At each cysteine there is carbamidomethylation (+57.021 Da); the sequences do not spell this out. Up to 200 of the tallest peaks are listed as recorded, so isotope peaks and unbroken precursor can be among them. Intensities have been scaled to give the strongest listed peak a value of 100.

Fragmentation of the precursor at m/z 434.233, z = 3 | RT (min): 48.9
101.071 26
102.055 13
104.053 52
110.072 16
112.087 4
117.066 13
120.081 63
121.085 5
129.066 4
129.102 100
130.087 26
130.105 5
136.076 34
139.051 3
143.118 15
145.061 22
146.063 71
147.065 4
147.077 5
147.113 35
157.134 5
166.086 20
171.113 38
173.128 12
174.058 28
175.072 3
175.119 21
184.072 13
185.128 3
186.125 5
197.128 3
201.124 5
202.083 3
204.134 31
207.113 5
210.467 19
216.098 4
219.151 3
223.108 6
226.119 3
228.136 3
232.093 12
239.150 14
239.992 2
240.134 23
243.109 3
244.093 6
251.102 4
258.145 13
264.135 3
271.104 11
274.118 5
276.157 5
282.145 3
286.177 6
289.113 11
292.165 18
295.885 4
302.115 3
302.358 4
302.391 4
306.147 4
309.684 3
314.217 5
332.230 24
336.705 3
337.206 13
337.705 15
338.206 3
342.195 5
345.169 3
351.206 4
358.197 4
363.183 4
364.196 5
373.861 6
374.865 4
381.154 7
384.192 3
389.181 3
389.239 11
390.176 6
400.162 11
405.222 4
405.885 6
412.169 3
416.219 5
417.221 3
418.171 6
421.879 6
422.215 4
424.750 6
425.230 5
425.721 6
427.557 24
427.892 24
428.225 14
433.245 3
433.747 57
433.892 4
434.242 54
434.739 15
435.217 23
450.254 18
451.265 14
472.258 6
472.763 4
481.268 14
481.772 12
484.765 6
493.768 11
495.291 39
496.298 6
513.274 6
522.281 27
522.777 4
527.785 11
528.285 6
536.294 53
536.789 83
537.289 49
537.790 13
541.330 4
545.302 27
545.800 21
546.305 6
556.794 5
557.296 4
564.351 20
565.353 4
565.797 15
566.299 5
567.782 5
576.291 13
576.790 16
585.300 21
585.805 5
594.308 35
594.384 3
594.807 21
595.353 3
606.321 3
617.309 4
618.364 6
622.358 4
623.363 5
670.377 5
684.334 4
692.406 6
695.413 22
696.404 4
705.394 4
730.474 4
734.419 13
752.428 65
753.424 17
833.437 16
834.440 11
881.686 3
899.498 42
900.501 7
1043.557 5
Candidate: IGSGSFGTVYKGK
Probability correct: 99%
Modifications: none | Chemical formula: C59H93N15O18 | Cleavages seen: 11 of 12 | Observed mass: 1299.677 Da | Order not fixed by the main ion series: T8-V9
Peak annotations:
  120.081 F immonium
  121.085 F immonium isotope
  129.102 y1-H2O
  130.087 y1-NH3
  130.105 y1-H2O isotope
  136.076 Y immonium
  143.118 a2
  147.113 y1
  171.113 b2
  184.072 internal-GSG-H2O
  186.125 y2-H2O
  202.083 internal-GSG
  204.134 y2
  232.093 internal-SGS
  240.134 b3-H2O
  258.145 b3
  289.113 internal-GSGS
  306.147 internal-FGT
  314.217 y3-H2O
  332.230 y3
  384.192 b5-H2O
  450.254 y8 2+
  484.765 y9-H2O 2+
  493.768 y9 2+
  495.291 y4
  496.298 y4 isotope
  513.274 y10-H2O 2+
  522.281 y10 2+
  556.794 y11-H2O 2+
  557.296 y11-H2O 2+ isotope
  565.797 y11 2+
  566.299 y11 2+ isotope
  585.300 y12-H2O 2+
  585.805 y12-H2O 2+ isotope
  594.308 y12 2+
  594.807 y12 2+ isotope
  695.413 y6
  734.419 y7-H2O
  752.428 y7
  899.498 y8
  900.501 y8 isotope
  1043.557 y10

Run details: The sample derives from Homo sapiens. Recorded for this sample: material: cultured breast cancer cells. Proteolysis: trypsin. Fragmentation: HCD.